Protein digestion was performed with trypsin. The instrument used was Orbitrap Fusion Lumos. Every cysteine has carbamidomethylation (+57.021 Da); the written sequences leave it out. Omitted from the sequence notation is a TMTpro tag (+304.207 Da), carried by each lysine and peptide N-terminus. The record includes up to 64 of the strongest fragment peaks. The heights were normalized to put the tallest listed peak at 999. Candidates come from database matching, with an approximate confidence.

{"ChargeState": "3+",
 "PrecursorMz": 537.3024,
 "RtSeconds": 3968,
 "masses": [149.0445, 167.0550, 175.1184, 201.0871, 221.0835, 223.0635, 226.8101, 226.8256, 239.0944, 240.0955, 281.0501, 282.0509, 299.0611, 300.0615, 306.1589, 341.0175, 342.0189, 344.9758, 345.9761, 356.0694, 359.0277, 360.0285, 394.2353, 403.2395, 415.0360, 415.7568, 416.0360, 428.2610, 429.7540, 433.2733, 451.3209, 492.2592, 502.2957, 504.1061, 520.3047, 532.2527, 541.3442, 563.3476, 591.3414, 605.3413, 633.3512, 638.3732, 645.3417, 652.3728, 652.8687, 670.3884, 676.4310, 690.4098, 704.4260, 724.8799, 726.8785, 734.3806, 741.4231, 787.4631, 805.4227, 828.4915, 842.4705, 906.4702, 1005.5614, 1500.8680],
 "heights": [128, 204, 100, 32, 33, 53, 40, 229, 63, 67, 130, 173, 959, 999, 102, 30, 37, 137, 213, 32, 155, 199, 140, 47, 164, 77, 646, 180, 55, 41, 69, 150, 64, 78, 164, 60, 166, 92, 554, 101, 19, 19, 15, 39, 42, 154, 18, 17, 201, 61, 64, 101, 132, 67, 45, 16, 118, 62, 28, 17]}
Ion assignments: 175.1184 -> y1 +R; 492.2592 -> y4 +GLM[Oxidation]; 605.3413 -> y5 +I; 734.3806 -> y6 +E; 805.4227 -> y7 +A; 906.4702 -> y8 +T; 433.2733 -> b2 +AG; 520.3047 -> b3 +S; 591.3414 -> b4 +A; 704.4260 -> b5 +L; 1005.5614 -> b8 +TAE; 428.2610 -> y4-CH4SO; 541.3442 -> y5-CH4SO; 670.3884 -> y6-CH4SO; 741.4231 -> y7-CH4SO; 842.4705 -> y8-CH4SO; 502.2957 -> b3-H2O; 787.4631 -> b6-H2O; 563.3476 -> a4; 676.4310 -> a5
Peptide matches:
1) AGSALTAEIGLM[Oxidation]R: very strong
Molecular formula: C62[13C]7H121N17[15N]2O22S | Bonds covered: 9 of 12 | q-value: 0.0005 | Residues the ladder does not order: A1-G2, G10-M12